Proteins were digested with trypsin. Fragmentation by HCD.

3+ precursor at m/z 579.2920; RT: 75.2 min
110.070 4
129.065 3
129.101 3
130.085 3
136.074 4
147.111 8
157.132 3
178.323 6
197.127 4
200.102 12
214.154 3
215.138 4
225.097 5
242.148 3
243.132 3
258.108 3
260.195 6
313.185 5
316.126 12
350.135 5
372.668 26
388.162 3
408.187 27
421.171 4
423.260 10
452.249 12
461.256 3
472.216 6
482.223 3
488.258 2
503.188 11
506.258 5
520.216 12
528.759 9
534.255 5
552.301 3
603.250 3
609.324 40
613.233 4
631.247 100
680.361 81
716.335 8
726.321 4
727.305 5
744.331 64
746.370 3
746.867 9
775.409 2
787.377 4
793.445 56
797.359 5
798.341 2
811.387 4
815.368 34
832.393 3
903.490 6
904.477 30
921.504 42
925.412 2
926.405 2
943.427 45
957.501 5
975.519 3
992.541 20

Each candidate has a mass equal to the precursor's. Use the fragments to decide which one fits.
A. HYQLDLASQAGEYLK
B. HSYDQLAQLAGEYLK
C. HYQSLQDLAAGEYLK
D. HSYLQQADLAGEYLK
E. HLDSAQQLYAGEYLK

Choice B (HSYDQLAQLAGEYLK). Per candidate, the matched b and y ions number 7 for A, 22 for B, 7 for C, 12 for D and 7 for E.

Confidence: near certain, 99%
Peaks accounted for: 110.07 = imm. H, 129.07 = AG internal, 129.10 = y1-H2O+, 130.09 = y1-NH3+, 136.07 = imm. Y, 147.11 = y1+, 200.10 = AQ internal, 214.15 = QL-CO internal, 225.10 = b2+, 242.15 = QL internal, 258.11 = AGE internal, 260.20 = y2+, 313.19 = QLA internal, 316.13 = b5++, 350.14 = GEY internal, 372.67 = b6++, 388.16 = b3+, 408.19 = b7++, 421.17 = AGEY internal, 423.26 = y3+, 452.25 = y8-H2O++, 461.26 = y8++, 472.22 = b8++, 488.26 = y9-NH3++, 503.19 = b4+, 528.76 = b9++, 552.30 = y4+, 603.25 = a5+, 609.32 = y5+, 613.23 = b5-H2O+, 631.25 = b5+, 680.36 = y6+, 716.34 = a6+, 726.32 = b6-H2O+, 727.31 = b6-NH3+, 744.33 = b6+, 787.38 = a7+, 793.45 = y7+, 797.36 = b7-H2O+, 798.34 = b7-NH3+, 815.37 = b7+, 903.49 = y8-H2O+, 904.48 = y8-NH3+, 921.50 = y8+, 925.41 = b8-H2O+, 926.41 = b8-NH3+, 943.43 = b8+, 975.52 = y9-NH3+, 992.54 = y9+